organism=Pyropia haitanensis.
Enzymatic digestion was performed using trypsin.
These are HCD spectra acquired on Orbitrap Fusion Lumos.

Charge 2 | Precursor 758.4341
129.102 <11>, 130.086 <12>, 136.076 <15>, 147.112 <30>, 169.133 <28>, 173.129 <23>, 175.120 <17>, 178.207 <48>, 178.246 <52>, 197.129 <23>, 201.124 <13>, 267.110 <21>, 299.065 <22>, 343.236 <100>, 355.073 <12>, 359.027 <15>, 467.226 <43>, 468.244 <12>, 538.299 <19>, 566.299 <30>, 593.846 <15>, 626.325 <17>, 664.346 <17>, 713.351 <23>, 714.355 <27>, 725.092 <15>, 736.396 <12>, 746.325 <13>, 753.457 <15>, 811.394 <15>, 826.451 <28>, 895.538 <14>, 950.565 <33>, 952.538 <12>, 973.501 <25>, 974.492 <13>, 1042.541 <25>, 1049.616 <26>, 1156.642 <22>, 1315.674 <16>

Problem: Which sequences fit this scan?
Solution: SLEHVFLFSIPVK
Probability correct: 0.99

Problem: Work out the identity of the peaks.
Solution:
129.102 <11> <y_1-18>, 130.086 <12> <y_1-17>, 136.076 <15> <?>, 147.112 <30> <y_1>, 169.133 <28> <internal PV-28>, 173.129 <23> <a_2>, 175.120 <17> <?>, 178.207 <48> <?>, 178.246 <52> <?>, 197.129 <23> <internal PV>, 201.124 <13> <b_2>, 267.110 <21> <internal EH>, 299.065 <22> <?>, 343.236 <100> <y_3>, 355.073 <12> <?>, 359.027 <15> <?>, 467.226 <43> <b_4>, 468.244 <12> <?>, 538.299 <19> <a_5>, 566.299 <30> <b_5>, 593.846 <15> <y_10(2+)>, 626.325 <17> <?>, 664.346 <17> <?>, 713.351 <23> <b_6>, 714.355 <27> <?>, 725.092 <15> <?>, 736.396 <12> <?>, 746.325 <13> <?>, 753.457 <15> <?>, 811.394 <15> <?>, 826.451 <28> <b_7>, 895.538 <14> <?>, 950.565 <33> <y_8>, 952.538 <12> <?>, 973.501 <25> <b_8>, 974.492 <13> <?>, 1042.541 <25> <b_9-18>, 1049.616 <26> <?>, 1156.642 <22> <?>, 1315.674 <16> <?>

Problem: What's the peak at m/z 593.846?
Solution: The identity of the m/z 593.846 peak is y_10(2+): the last 10 residues (HVFLFSIPVK), charge 2+.